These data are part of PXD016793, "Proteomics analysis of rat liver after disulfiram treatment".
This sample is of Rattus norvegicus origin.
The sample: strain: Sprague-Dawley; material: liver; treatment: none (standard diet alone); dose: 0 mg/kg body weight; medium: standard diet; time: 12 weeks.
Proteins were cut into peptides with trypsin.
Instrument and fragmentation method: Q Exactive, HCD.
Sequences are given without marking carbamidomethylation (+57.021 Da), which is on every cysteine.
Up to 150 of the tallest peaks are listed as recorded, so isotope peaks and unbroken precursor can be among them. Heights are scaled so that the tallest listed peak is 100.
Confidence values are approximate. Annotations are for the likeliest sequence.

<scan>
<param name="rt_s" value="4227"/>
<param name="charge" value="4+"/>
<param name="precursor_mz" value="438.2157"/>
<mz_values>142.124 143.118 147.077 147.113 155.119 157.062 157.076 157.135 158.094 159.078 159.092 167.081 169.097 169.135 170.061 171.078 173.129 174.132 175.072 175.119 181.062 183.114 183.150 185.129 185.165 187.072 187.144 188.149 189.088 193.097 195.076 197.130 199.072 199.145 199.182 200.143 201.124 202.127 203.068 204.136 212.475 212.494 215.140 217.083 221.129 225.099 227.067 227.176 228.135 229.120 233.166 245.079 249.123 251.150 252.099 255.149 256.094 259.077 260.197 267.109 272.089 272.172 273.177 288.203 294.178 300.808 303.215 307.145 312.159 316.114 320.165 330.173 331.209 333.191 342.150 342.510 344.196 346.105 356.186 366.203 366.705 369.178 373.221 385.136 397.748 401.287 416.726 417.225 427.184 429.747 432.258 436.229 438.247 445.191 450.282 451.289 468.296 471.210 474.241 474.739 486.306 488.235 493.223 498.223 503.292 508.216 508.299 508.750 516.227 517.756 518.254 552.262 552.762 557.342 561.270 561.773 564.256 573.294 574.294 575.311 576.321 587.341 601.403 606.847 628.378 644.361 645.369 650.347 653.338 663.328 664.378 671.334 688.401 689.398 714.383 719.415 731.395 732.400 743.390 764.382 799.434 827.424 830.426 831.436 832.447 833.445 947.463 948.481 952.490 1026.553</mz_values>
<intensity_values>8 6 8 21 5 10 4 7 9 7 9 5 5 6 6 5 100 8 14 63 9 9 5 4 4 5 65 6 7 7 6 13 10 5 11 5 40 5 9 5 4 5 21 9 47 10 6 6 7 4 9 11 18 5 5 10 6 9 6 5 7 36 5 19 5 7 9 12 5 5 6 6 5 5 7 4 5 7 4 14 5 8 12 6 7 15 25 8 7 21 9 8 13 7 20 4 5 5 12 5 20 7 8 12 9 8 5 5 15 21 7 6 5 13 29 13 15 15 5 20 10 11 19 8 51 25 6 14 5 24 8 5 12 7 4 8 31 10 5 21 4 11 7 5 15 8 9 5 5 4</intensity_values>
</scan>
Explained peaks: 158.094 is y1-17, 173.129 is a2, 174.132 is a2 isotope, 175.119 is y1, 183.114 is b2-18, 201.124 is b2, 202.127 is b2 isotope, 294.178 is y4^2, 303.215 is y2, 312.159 is b3-18, 316.114 is int. EDA, 366.203 is y6^2, 366.705 is y6^2 isotope, 416.726 is y7^2, 417.225 is y7^2 isotope, 427.184 is b4-18, 445.191 is b4, 450.282 is y3, 451.289 is y3 isotope, 474.241 is y8^2, 474.739 is y8^2 isotope, 488.235 is a5, 498.223 is b5-18, 508.750 is y9-18^2, 516.227 is b5, 517.756 is y9^2, 518.254 is y9^2 isotope, 552.262 is y10-18^2, 552.762 is y10-18^2 isotope, 561.270 is y10^2, 561.773 is y10^2 isotope, 587.341 is y4, 644.361 is y5, 645.369 is y5 isotope, 653.338 is y12^2, 731.395 is y6, 732.400 is y6 isotope, 832.447 is y7, 833.445 is y7 isotope, 947.463 is y8
Shortlist:
* SLEDALSSDTSGHFKR - 99%
Modifications: none | Calculated mass: 1748.8329 Da | Mass error: +0.4 ppm | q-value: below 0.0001